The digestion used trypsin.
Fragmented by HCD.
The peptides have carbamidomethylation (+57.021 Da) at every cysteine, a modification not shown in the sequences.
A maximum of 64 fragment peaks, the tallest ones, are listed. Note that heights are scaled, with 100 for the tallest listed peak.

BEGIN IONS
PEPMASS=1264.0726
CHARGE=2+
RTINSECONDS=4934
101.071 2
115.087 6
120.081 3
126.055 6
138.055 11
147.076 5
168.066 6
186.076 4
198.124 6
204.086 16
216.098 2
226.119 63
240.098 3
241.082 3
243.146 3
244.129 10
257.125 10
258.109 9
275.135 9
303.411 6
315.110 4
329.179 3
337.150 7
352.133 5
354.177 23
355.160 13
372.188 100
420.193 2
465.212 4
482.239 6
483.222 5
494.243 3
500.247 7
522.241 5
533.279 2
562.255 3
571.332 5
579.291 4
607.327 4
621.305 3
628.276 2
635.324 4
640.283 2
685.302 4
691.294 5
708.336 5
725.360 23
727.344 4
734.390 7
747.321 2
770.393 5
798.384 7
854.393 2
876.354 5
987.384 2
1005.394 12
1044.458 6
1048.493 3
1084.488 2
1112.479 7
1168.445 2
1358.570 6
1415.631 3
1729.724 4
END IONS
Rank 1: GIFGM(ox)IYPGCPSTFEEPQQPQQ
Estimated probability: 90%
Elemental formula: C112H163N27O36S2
Theoretical neutral mass: 2526.1195 Da
Precursor mass error: +4.4 ppm
Matched intensity: 71%
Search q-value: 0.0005
Measured neutral mass: 2526.131 Da
Termini: one end was not made by the enzyme
Labelled peaks: 101.071 = imm(Q), 120.081 = imm(F), 147.076 = y1, 198.124 = internal-PQ-CO, 226.119 = internal-PQ, 257.125 = y2-H2O, 258.109 = y2-NH3, 275.135 = y2, 315.110 = internal-PGC, 352.133 = internal-FGM(ox), 354.177 = y3-H2O, 355.160 = y3-NH3, 372.188 = y3, 482.239 = y4-H2O, 483.222 = y4-NH3, 494.243 = a5, 500.247 = y4, 522.241 = b5, 562.255 = internal-PSTFE, 579.291 = internal-PQQPQ, 607.327 = a6, 635.324 = b6, 691.294 = internal-PSTFEE, 708.336 = y6-NH3, 725.360 = y6, 734.390 = b7-CH4SO, 770.393 = a7, 798.384 = b7, 854.393 = y7, 1048.493 = b10-CH4SO, 1084.488 = a10, 1112.479 = b10, 1415.631 = y12, 1729.724 = y15